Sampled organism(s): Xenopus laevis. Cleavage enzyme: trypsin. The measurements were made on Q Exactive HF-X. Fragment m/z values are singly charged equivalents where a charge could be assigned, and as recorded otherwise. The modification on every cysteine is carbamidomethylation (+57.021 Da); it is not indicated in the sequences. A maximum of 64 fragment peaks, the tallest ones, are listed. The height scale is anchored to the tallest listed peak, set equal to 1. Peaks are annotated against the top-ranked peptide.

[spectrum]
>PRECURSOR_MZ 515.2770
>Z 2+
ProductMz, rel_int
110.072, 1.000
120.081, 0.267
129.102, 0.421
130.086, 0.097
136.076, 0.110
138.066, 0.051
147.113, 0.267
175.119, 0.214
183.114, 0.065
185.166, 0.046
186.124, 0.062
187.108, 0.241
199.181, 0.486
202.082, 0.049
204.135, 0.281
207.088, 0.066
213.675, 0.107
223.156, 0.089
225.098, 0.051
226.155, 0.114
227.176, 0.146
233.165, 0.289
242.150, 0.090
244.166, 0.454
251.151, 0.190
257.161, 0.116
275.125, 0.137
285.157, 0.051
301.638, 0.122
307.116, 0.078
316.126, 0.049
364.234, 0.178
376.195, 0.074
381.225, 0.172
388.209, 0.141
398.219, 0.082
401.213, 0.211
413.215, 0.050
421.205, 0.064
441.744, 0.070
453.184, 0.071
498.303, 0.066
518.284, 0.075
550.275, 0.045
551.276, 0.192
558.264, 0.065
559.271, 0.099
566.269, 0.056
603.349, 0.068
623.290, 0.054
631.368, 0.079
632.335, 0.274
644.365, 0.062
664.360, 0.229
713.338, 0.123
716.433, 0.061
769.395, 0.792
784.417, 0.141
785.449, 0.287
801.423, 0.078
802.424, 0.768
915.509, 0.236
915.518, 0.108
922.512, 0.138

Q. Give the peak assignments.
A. 147.113 y1 +K, 204.135 y2 +G, 632.335 y6, 769.395 y7 +H, 441.744 y8++ +L, 398.219 b3 +FLH, 713.338 b6 +SNN, 129.102 y1-H2O, 130.086 y1-NH3, 186.124 y2-H2O, 187.108 y2-NH3, 376.195 y7-H2O++, 233.165 a2, 285.157 int NIG, 316.126 int SNN, 453.184 int HSNN, 110.072 immonium H, 120.081 immonium F

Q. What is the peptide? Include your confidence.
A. FLHSNNIGK, very high

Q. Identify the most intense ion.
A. m/z 110.072 is labelled immonium H, which refers to the immonium ion of histidine.

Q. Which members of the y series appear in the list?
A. y1, y2, y6, y7 and y8.

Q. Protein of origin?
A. Asporin (aspn.S, A0A1L8GH88), residues 317 to 325 (not unique: other genes encoding it, 2).